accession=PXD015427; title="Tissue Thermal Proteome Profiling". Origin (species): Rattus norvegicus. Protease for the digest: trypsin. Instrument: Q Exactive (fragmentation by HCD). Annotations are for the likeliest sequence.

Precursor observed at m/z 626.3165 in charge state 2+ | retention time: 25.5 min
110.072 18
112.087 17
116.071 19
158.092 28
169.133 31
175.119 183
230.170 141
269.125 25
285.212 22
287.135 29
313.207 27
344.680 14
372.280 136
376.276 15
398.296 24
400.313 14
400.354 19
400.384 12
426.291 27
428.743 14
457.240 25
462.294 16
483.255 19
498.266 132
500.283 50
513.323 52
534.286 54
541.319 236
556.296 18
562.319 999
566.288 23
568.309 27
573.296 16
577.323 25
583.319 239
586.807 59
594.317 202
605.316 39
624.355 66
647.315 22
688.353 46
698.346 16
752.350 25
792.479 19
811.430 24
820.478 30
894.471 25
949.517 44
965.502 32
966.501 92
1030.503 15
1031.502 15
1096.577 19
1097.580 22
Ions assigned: 175.119 = y1+, 500.283 = y4+, 647.315 = y5+, 605.316 = b3+, 752.350 = b4+, 158.092 = y1-NH3+, 287.135 = y2-NH3+, 483.255 = y4-NH3+, 583.319 = y5-CH4SO+, 698.346 = y6-CH4SO+, 811.430 = y7-CH4SO+, 426.291 = b2-CH4SO+, 541.319 = b3-CH4SO+, 688.353 = b4-CH4SO+, 462.294 = a2+, 577.323 = a3+, 594.317 = precursor-CH4SO++, 112.087 = Imm-R-NH3, 230.170 = whole tag
Proposed peptide: (tmt)-M(ox)IDM(ox)PVER
Match confidence: highly likely, 90%
Mods: a TMT 6/10/11-plex tag on the N-terminus, oxidation on M1 and oxidation on M4
Precursor mass error: -1.4 ppm
Matched intensity: 39%
Backbone bonds with an ion: 3 of 7
Observed mass: 1250.618 Da